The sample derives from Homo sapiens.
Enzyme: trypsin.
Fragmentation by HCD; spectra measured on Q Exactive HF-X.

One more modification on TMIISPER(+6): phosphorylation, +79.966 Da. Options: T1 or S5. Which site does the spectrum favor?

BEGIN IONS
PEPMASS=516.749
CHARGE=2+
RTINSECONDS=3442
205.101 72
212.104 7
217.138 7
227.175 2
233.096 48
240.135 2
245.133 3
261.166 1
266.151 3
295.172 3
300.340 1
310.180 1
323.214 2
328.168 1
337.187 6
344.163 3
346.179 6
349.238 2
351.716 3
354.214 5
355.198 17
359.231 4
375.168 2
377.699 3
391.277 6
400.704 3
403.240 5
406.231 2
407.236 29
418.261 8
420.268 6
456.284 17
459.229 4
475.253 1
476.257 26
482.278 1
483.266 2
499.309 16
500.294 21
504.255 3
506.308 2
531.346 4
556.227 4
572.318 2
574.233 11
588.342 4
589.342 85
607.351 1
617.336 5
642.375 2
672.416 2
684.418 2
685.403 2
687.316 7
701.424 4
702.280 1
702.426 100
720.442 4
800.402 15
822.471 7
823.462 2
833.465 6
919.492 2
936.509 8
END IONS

S5 accounts for b2 at 233.096, y4 at 574.233 and y6 at 800.402, which T1 cannot do. Result: site S5, TMIIS(ph)PER(+6).

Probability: 99%
Peak labels: 310.180: y2, 407.236: y3, 574.233: y4, 687.316: y5, 344.163: y5(2+), 800.402: y6, 400.704: y6(2+), 233.096: b2, 346.179: b3, 476.257: y4-H3PO4, 556.227: y4-H2O, 589.342: y5-H3PO4, 295.172: y5-H3PO4(2+), 702.426: y6-H3PO4, 351.716: y6-H3PO4(2+), 833.465: y7-H3PO4, 328.168: b3-H2O, 205.101: a2, 217.138: internal MI-CO, 227.175: internal II, 245.133: internal MI